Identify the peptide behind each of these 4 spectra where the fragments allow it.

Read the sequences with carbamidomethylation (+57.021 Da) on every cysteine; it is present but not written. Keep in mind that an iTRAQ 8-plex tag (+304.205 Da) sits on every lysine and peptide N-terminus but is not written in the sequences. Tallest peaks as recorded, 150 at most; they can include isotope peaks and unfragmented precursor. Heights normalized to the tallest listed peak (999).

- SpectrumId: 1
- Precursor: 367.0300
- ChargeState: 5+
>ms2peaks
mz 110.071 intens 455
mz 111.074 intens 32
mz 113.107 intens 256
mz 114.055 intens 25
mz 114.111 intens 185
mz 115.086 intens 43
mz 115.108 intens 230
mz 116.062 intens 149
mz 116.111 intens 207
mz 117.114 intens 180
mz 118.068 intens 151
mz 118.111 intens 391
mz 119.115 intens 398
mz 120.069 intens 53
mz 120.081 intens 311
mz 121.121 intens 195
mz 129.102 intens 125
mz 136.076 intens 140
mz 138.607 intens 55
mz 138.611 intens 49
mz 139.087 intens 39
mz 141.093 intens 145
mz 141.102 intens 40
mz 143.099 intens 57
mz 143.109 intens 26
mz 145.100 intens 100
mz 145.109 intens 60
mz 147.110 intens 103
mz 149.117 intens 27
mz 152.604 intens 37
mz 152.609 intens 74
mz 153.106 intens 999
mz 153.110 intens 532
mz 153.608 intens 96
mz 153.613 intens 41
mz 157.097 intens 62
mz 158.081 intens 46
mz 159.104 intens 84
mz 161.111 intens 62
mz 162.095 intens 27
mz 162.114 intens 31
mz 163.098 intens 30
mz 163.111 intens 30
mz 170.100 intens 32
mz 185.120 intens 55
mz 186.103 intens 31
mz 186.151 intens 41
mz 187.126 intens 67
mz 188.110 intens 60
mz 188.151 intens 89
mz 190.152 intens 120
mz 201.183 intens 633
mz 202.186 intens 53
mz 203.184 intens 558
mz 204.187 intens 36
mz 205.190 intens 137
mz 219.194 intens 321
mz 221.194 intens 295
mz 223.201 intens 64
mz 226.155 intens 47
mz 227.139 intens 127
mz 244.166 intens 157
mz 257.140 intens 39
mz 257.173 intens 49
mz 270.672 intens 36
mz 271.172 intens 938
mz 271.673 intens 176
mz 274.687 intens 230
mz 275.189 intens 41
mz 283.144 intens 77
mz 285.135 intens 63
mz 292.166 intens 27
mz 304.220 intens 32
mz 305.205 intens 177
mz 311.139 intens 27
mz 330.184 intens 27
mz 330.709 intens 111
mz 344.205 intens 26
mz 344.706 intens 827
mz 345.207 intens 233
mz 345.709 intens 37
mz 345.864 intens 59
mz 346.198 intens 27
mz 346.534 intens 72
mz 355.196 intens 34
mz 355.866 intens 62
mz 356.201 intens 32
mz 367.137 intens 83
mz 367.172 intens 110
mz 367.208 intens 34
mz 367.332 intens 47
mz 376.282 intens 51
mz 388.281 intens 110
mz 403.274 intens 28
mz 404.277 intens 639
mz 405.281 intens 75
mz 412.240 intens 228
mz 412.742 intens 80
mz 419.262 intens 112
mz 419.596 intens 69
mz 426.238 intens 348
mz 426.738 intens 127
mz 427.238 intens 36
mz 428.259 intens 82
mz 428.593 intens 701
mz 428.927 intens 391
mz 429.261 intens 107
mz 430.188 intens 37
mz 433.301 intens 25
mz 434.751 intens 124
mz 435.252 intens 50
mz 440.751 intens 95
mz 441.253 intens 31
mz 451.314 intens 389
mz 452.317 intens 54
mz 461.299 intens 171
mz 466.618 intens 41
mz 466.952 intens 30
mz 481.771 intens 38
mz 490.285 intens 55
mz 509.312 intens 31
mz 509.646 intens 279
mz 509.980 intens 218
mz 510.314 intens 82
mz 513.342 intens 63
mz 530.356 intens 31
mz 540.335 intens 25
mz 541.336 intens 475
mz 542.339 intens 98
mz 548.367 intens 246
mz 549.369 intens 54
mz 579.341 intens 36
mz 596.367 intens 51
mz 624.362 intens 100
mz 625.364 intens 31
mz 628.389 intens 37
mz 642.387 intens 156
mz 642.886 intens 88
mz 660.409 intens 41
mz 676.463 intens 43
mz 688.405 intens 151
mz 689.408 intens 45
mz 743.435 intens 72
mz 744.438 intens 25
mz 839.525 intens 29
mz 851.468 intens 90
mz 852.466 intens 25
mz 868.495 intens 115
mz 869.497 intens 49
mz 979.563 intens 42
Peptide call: VHFYKPK
Probability: 99%
Modifications: only the fixed ones | Formula: C67[13C]21H139N20[15N]3O18 | Share of listed intensity explained: 50%
Ion assignments:
110.07  H immonium
111.07  H immonium M+1
113.11  tag reporter
114.11  tag reporter
115.11  tag reporter
116.11  tag reporter
117.11  tag reporter
118.11  tag reporter
119.12  tag reporter
121.12  tag reporter
136.08  Y immonium
257.14  HF-CO internal
271.17  b(2)^2+
271.67  b(2)^2+ M+1
274.69  y(2)^2+
275.19  y(2)^2+ M+1
283.14  FY-CO internal
285.14  HF internal
311.14  FY internal
344.71  b(3)^2+
345.21  b(3)^2+ M+1
345.71  b(3)^2+ M+2
376.28  a(1)
404.28  b(1)
405.28  b(1) M+1
426.24  b(4)^2+
426.74  b(4)^2+ M+1
427.24  b(4)^2+ M+2
428.59  b(5)^3+
428.93  b(5)^3+ M+1
429.26  b(5)^3+ M+2
433.30  y(1)-H2O
451.31  y(1)
452.32  y(1) M+1
513.34  a(2)
530.36  y(2)-H2O
541.34  b(2)
542.34  b(2) M+1
548.37  y(2)
549.37  y(2) M+1
596.37  YK internal
642.39  b(5)^2+
642.89  b(5)^2+ M+1
660.41  a(3)
688.41  b(3)
689.41  b(3) M+1
743.44  FYK internal
744.44  FYK internal M+1
851.47  b(4)
852.47  b(4) M+1

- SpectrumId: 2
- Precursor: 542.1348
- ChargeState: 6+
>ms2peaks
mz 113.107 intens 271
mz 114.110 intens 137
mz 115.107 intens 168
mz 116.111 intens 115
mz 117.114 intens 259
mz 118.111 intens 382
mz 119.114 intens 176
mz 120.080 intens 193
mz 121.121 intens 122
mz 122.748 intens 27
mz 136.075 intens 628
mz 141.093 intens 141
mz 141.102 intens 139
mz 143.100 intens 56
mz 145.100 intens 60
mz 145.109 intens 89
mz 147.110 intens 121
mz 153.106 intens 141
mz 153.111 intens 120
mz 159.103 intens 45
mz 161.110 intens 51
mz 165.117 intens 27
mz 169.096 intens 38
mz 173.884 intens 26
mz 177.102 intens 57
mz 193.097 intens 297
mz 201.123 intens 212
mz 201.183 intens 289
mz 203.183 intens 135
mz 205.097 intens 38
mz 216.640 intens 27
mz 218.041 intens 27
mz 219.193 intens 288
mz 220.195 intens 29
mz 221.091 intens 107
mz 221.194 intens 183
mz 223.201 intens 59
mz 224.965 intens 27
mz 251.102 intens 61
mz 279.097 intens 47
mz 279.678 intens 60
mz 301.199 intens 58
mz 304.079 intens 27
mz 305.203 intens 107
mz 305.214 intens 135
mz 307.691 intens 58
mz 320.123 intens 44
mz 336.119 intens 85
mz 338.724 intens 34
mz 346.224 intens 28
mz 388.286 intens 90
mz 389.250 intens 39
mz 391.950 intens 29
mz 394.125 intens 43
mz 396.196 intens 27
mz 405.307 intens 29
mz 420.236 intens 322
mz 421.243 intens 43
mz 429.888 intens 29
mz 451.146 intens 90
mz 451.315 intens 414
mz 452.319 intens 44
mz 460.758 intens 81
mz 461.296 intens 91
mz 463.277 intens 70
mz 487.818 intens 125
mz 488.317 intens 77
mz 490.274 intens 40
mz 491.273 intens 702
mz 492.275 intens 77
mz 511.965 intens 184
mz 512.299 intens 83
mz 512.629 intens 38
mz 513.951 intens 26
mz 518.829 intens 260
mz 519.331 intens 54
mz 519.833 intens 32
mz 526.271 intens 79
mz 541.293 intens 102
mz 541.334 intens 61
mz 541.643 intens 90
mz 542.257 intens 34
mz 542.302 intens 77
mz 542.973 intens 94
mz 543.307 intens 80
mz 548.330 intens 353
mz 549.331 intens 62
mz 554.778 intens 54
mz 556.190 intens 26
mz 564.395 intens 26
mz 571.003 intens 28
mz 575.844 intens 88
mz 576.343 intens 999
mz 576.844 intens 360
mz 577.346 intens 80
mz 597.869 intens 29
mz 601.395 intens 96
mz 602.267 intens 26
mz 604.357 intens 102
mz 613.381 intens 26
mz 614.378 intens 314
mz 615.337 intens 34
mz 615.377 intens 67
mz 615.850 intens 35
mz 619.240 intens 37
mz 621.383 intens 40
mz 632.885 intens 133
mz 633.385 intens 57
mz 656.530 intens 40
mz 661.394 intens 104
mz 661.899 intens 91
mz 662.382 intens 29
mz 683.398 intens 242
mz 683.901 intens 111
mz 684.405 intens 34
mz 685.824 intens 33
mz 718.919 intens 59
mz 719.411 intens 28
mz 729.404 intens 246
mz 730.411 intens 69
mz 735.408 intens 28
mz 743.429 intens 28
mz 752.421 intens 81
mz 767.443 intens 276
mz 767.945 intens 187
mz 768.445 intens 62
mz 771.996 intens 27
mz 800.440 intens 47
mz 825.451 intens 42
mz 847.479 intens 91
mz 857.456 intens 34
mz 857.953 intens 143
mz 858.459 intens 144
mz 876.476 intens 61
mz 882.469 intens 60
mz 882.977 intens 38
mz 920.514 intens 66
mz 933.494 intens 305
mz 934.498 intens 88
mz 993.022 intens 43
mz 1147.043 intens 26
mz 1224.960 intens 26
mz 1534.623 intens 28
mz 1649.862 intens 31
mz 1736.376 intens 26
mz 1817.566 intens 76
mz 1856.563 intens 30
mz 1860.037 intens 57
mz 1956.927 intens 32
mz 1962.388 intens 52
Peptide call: DAIKDIGYDDPAKGFDYK
Probability: 99%
Modifications: only the fixed ones | Formula: C120[13C]28H231N33[15N]4O43 | Share of listed intensity explained: 68%
Ion assignments:
113.11  tag reporter
114.11  tag reporter
115.11  tag reporter
116.11  tag reporter
117.11  tag reporter
118.11  tag reporter
119.11  tag reporter
121.12  tag reporter
136.08  Y immonium
141.10  PA-CO internal
169.10  PA internal
177.10  GF-CO internal
193.10  GY-CO internal
205.10  GF internal
221.09  GY internal
251.10  YD-CO internal
279.10  YD internal
305.21  intact tag
307.69  y(2)^2+
320.12  GFD internal
336.12  GYD internal
394.13  YDD internal
420.24  b(1)
421.24  b(1) M+1
451.15  GYDD internal
451.32  y(1)
452.32  y(1) M+1
463.28  a(2)
491.27  b(2)
492.28  b(2) M+1
511.97  y(8)^3+
512.30  y(8)^3+ M+1
512.63  y(8)^3+ M+2
518.83  b(4)^2+
519.33  b(4)^2+ M+1
519.83  b(4)^2+ M+2
548.33  KD internal
549.33  KD internal M+1
576.34  b(5)^2+
576.84  b(5)^2+ M+1
577.35  b(5)^2+ M+2
601.40  PAK internal
604.36  b(3)
614.38  y(2)
615.38  y(2) M+1
632.89  b(6)^2+
633.39  b(6)^2+ M+1
661.39  b(7)^2+
661.90  b(7)^2+ M+1
683.40  y(6)^2+
683.90  y(6)^2+ M+1
684.41  y(6)^2+ M+2
718.92  y(7)^2+
719.41  y(7)^2+ M+1
729.40  y(3)
730.41  y(3) M+1
752.42  KGFD internal
767.44  y(8)^2+
767.95  y(8)^2+ M+1
768.45  y(8)^2+ M+2
800.44  b(9)^2+
857.95  b(10)^2+
858.46  y(4)-H2O
876.48  y(4)
882.47  y(10)^2+
882.98  y(10)^2+ M+1
920.51  PAKGFD internal
933.49  y(5)
934.50  y(5) M+1

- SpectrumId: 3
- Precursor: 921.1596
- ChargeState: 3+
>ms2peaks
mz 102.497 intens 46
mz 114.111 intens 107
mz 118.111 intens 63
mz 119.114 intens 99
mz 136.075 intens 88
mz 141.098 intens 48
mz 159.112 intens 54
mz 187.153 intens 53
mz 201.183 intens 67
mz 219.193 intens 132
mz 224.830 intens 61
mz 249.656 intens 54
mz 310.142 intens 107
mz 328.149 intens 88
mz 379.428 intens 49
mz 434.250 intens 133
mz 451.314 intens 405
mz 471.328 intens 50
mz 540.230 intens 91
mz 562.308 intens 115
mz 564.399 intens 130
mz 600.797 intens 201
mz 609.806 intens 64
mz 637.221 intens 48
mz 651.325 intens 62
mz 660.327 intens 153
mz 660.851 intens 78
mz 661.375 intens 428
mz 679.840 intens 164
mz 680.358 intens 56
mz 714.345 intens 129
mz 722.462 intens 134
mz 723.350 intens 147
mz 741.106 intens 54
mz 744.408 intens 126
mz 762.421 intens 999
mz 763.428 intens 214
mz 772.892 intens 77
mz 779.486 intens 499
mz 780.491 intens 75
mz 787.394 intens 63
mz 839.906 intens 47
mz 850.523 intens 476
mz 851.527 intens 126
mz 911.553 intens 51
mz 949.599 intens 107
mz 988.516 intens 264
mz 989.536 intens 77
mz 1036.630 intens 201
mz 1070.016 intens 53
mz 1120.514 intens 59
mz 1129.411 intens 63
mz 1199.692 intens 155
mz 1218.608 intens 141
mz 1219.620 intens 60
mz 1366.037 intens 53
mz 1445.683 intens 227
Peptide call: EGAVTPETETGSVYSVAGGTIK
Probability: 99%
Modifications: only the fixed ones | Formula: C106[13C]14H197N29[15N]2O42 | Share of listed intensity explained: 70%
Ion assignments:
114.11  tag reporter
118.11  tag reporter
119.11  tag reporter
136.08  Y immonium
310.14  TPE-H2O internal
328.15  TPE internal
434.25  b(1)
451.31  y(1)
562.31  b(3)
564.40  y(2)
661.38  b(4)
722.46  y(4)
744.41  b(5)-H2O
762.42  b(5)
763.43  b(5) M+1
779.49  y(5)
780.49  y(5) M+1
850.52  y(6)
851.53  y(6) M+1
949.60  y(7)
988.52  b(7)
1036.63  y(8)
1199.69  y(9)
1218.61  b(9)
1219.62  b(9) M+1
1445.68  b(12)-H2O

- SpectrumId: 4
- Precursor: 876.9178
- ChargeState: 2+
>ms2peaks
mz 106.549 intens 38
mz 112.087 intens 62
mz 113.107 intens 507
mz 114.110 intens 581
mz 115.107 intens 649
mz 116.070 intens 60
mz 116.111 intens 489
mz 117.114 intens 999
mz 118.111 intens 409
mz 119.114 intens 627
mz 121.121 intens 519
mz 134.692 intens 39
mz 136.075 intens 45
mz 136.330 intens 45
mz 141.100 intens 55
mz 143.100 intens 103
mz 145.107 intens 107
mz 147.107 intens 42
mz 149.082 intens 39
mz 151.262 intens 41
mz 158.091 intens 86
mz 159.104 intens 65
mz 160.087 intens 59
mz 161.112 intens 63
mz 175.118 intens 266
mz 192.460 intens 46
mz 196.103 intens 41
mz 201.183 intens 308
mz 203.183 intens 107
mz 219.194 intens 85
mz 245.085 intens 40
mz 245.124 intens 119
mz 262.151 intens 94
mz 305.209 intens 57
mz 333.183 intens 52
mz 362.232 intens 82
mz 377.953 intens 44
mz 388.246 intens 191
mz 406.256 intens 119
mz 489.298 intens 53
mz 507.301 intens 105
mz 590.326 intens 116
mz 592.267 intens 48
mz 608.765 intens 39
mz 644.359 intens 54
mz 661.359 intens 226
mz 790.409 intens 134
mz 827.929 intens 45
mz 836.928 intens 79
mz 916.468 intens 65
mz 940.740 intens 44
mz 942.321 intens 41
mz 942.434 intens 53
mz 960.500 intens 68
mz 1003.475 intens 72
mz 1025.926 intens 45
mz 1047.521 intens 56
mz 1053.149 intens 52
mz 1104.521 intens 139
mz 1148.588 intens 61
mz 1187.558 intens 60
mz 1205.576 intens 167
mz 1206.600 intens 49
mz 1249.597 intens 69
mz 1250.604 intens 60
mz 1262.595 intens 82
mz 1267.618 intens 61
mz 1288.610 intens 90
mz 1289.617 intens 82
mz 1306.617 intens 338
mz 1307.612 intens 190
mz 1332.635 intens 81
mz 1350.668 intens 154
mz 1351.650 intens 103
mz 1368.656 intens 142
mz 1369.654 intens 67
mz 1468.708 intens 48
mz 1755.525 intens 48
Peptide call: TTTSTS(+79.97)EAGSLASR
Probability: 50%
Alternatives: TTTS(+79.97)TSEAGSLASR (prob. 25%); TTTST(+79.97)SEAGSLASR (prob. 15%); TTT(+79.97)STSEAGSLASR (prob. 5%)
Ion assignments (first sequence):
112.09  R-NH3 immonium
113.11  tag reporter
114.11  tag reporter
115.11  tag reporter
116.11  tag reporter
117.11  tag reporter
118.11  tag reporter
119.11  tag reporter
121.12  tag reporter
158.09  y(1)-NH3
175.12  y(1)
245.12  y(2)-NH3
262.15  y(2)
305.21  intact tag
333.18  y(3)
406.26  b(1)
489.30  b(2)-H2O
507.30  b(2)
590.33  y(6)
661.36  y(7)
790.41  y(8)
827.93  parent-H3PO4^2+
960.50  y(10)-H3PO4
1047.52  y(11)-H3PO4
1148.59  y(12)-H3PO4
1249.60  y(13)-H3PO4
1250.60  y(13)-H3PO4 M+1

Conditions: Source species: Phaeodactylum tricornutum. Acquisition instrument: LTQ Orbitrap Velos.